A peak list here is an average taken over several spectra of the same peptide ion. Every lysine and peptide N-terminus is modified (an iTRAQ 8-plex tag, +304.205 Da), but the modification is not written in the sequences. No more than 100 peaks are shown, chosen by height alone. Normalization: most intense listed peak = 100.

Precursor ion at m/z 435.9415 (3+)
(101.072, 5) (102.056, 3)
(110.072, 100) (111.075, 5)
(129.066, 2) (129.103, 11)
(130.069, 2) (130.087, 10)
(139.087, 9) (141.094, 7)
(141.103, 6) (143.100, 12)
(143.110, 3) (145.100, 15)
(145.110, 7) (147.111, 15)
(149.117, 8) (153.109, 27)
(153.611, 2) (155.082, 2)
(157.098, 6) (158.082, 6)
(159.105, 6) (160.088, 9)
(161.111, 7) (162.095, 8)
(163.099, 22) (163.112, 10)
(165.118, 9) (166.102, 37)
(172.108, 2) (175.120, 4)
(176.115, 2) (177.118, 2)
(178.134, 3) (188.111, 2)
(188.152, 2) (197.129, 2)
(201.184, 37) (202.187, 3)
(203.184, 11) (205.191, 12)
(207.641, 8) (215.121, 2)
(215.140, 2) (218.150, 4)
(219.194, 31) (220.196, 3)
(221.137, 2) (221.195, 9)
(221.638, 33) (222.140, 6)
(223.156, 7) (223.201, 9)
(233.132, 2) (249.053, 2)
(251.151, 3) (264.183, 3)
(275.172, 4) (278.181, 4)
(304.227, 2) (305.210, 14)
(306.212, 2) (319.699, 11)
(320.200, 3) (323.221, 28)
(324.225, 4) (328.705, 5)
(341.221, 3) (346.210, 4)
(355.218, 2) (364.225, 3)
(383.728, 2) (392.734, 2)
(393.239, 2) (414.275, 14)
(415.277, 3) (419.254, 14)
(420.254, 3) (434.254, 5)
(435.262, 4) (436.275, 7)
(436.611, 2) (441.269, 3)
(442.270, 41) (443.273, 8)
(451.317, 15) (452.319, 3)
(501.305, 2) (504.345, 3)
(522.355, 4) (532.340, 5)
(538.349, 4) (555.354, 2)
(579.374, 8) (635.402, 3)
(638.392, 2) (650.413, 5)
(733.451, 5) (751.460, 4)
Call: HITAGAK
P(correct): 99%
Chemical formula: C44[13C]14H100N16[15N]2O15
Calculated monoisotopic mass: 1304.8026 Da
Protein match: Glyceraldehyde-3-phosphate dehydrogenase A (gapA, P0A9B2)
Protein's organism: Escherichia coli
Assigned peaks: y1 451.317, y2 522.355, y3 579.374, y4 650.413, y5 751.460, b1 442.270, b1 2+ 221.638, b2 555.354, b2 2+ 278.181, b3 2+ 328.705, b4 2+ 364.225, b5 2+ 392.734, y2-H2O 504.345, y5-H2O 733.451, b3-H2O 638.392, b3-H2O 2+ 319.699, b4-H2O 2+ 355.218, b5-H2O 2+ 383.728, a1 414.275, immonium H 110.072, intact tag 305.210, immonium H iso1 111.075, b1 2+ iso1 222.140, intact tag iso1 306.212, b3-H2O 2+ iso1 320.200, b5 2+ iso1 393.239, a1 iso1 415.277, b1 iso1 443.273, y1 iso1 452.319

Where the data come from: This sample is of Escherichia coli origin. Fragmentation was done with HCD.